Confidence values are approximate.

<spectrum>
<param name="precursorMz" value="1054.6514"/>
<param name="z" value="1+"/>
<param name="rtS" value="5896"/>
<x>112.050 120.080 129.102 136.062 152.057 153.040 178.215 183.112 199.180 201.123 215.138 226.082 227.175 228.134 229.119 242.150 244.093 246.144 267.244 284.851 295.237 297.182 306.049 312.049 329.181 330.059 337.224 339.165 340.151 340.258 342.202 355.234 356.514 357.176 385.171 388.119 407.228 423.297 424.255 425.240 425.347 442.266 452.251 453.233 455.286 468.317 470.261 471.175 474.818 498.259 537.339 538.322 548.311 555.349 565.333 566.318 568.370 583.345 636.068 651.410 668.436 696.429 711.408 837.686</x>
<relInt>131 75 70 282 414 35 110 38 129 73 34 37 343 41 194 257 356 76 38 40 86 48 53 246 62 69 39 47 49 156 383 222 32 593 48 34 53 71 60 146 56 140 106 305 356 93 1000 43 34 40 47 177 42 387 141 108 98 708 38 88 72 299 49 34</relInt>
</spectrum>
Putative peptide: LLQDIILQV
Posterior probability: 98%
Other possibilities: none found
Backbone bonds with an ion: 6 of 8; Species: Homo sapiens; Neutral mass: 1053.644 Da; Residues whose order the peaks leave open: Q8-V9
Assignments: 470.261 b4 | 583.345 b5 | 357.176 LQD internal | 555.349 a5 | 342.202 DII internal | 455.286 y4-NH3 | 227.175 b2 | 453.233 b4-NH3 | 696.429 b6 | 355.234 b3 | 340.258 IIL internal | 565.333 b5-H2O | 442.266 a4 | 199.180 a2 | 566.318 b5-NH3 | 452.251 b4-H2O | 568.370 y5-NH3 | 468.317 IILQ internal | 246.144 y2 | 668.436 a6 | 228.134 y2-H2O

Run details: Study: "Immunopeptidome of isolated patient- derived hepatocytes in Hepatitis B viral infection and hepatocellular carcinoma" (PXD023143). Organism of origin: Homo sapiens. Enzyme: none (no digestion step). Acquisition: HCD on Orbitrap Fusion Lumos.